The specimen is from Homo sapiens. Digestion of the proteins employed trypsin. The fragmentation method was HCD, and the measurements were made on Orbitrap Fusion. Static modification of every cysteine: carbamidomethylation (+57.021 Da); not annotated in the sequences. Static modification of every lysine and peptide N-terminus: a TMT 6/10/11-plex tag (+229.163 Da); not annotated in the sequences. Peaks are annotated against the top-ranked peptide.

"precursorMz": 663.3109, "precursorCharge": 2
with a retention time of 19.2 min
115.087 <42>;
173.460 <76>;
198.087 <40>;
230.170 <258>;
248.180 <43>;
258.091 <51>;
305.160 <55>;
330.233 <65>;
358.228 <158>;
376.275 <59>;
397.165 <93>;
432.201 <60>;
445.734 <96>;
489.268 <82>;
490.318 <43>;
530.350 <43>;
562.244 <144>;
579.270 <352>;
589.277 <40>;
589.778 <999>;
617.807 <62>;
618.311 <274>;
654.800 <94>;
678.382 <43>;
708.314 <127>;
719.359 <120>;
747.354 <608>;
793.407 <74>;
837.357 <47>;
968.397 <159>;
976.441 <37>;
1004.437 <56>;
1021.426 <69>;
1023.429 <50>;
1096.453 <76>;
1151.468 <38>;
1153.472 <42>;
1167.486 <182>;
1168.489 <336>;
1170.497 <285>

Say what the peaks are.
579.270 [y4] | 708.314 [y5 +E] | 837.357 [y6 +E] | 968.397 [y7 +M] | 358.228 [b1 +Q] | 489.268 [b2 +M] | 618.311 [b3 +E] | 747.354 [b4 +E] | 1004.437 [b6 +PC] | 305.160 [y2-NH3] | 562.244 [y4-NH3] | 330.233 [a1] | 719.359 [a4] | 976.441 [a6] | 654.800 [precursor-NH3^2] | 230.170 [intact tag]

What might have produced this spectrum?
1. QMEEPCRF | 99%

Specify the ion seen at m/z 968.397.
m/z 968.397 is y7: the last 7 residues (MEEPCRF), charge 1+.

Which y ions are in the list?
y4, y5, y6 and y7.